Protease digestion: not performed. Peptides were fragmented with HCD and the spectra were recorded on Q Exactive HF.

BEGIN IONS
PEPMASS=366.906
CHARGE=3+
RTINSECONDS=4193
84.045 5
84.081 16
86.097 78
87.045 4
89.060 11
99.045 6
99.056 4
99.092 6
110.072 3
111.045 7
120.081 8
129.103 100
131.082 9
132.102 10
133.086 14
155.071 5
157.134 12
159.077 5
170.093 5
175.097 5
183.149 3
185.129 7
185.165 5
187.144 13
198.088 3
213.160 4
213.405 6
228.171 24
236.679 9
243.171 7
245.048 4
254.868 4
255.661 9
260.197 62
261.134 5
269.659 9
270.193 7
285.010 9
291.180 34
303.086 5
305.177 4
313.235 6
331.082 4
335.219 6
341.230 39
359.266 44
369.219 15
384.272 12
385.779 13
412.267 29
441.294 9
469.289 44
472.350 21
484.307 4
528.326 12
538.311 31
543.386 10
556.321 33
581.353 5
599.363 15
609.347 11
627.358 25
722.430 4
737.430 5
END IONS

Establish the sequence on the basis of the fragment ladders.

The precursor sits at m/z 366.906 with charge 3+, so the neutral mass is 1097.696 Da.

y fragments, read from the C-terminus, starting with one water and one proton (19.018):
y1 132.102: +113.084 = L/I
y2 260.197: +128.095 = K
y3 359.266: +99.069 = V
y4 472.350: +113.084 = L/I
y5 543.386: +71.036 = A
Final y -> MH+: 555.32 = residues not identified by this step

Reading the b ions from the N-terminus, with a proton (1.007) as the start:
b2 270.193: +269.186 = a gap, perhaps L/I + R
b3 341.230: +71.037 = A
b4 412.267: +71.037 = A
b5 469.289: +57.022 = G
b6 556.321: +87.032 = S
b7 627.358: +71.037 = A

That gives [gap 269.186]AAGSALVKL; these steps do not settle the rest. Leu and Ile weigh the same, so both are written L.

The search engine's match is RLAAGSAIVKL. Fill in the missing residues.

RL weighs 269.185, for the gap of 269.186.
The whole peptide comes to 1097.692 Da, against 1097.696 measured.

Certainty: 99%
Fragment matches: 132.102 is y1; 260.197 is y2; 359.266 is y3; 472.350 is y4; 236.679 is y4++; 543.386 is y5; 270.193 is b2; 341.230 is b3; 412.267 is b4; 469.289 is b5; 556.321 is b6; 627.358 is b7; 484.307 is b10++; 243.171 is y2-NH3; 335.219 is y7-H2O++; 538.311 is b6-H2O; 269.659 is b6-H2O++; 609.347 is b7-H2O; 305.177 is b7-H2O++; 722.430 is b8-H2O; 313.235 is a3; 384.272 is a4; 441.294 is a5; 528.326 is a6; 599.363 is a7; 131.082 is SA-CO internal; 157.134 is LA-CO internal; 159.077 is SA internal; 185.129 is LA internal; 185.165 is IV-CO internal; 213.160 is IV internal; 228.171 is VK internal; 84.081 is imm. K-NH3; 86.097 is imm. L/I